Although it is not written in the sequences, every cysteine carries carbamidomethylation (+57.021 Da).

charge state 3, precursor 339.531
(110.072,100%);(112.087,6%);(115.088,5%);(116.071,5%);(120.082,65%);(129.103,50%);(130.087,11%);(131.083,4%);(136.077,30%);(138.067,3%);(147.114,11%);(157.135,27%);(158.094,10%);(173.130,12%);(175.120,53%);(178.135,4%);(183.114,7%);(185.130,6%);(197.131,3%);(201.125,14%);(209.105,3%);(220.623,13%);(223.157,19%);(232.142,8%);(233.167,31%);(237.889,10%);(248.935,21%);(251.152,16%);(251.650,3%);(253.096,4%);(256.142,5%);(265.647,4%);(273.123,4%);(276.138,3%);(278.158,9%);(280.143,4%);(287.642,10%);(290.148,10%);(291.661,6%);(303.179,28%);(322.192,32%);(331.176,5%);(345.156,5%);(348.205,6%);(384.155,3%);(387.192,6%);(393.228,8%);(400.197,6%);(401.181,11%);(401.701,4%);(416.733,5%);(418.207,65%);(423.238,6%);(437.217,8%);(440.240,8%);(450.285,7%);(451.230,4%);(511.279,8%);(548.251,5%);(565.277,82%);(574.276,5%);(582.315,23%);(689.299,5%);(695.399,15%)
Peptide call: ALHLAAHAGR [99%]
Mods: none
Molecular formula: C44H73N17O11
Intensity explained: 43%
Cleavages seen: 8 of 9
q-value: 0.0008
Observed mass: 1015.571 Da
Specificity: one end was not made by the enzyme
Residues the ladder does not order: A1-L2
Explained peaks:
(110.072,100%) Imm-H;(112.087,6%) Imm-R-NH3;(115.088,5%) ?;(116.071,5%) ?;(120.082,65%) ?;(129.103,50%) ?;(130.087,11%) ?;(131.083,4%) ?;(136.077,30%) ?;(138.067,3%) ?;(147.114,11%) ?;(157.135,27%) a(2);(158.094,10%) y(1)-NH3;(173.130,12%) ?;(175.120,53%) y(1);(178.135,4%) ?;(183.114,7%) ?;(185.130,6%) b(2);(197.131,3%) ?;(201.125,14%) ?;(209.105,3%) internal AH;(220.623,13%) y(4) 2+;(223.157,19%) internal LH-CO;(232.142,8%) y(2);(233.167,31%) ?;(237.889,10%) ?;(248.935,21%) ?;(251.152,16%) internal LH;(251.650,3%) ?;(253.096,4%) ?;(256.142,5%) y(5) 2+;(265.647,4%) ?;(273.123,4%) ?;(276.138,3%) ?;(278.158,9%) y(8) 3+;(280.143,4%) internal AAH;(287.642,10%) ?;(290.148,10%) ?;(291.661,6%) y(6) 2+;(303.179,28%) y(3);(322.192,32%) b(3);(331.176,5%) ?;(345.156,5%) ?;(348.205,6%) y(7) 2+;(384.155,3%) ?;(387.192,6%) ?;(393.228,8%) b(8) 2+;(400.197,6%) ?;(401.181,11%) ?;(401.701,4%) ?;(416.733,5%) y(8) 2+;(418.207,65%) ?;(423.238,6%) ?;(437.217,8%) ?;(440.240,8%) y(4);(450.285,7%) ?;(451.230,4%) ?;(511.279,8%) y(5);(548.251,5%) ?;(565.277,82%) ?;(574.276,5%) ?;(582.315,23%) y(6);(689.299,5%) ?;(695.399,15%) y(7)

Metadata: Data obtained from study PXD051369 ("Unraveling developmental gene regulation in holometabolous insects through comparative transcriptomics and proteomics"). Source species: Bombyx mori. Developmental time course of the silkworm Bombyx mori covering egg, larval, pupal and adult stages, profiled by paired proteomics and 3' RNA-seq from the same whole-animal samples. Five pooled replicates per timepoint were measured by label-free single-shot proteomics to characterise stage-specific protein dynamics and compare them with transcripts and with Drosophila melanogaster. Recorded for this sample: material: whole animal; time: egg, freshly laid (white); stage: egg. The digestion used trypsin. Peptides were fragmented with HCD and the spectra were recorded on Orbitrap Exploris 480.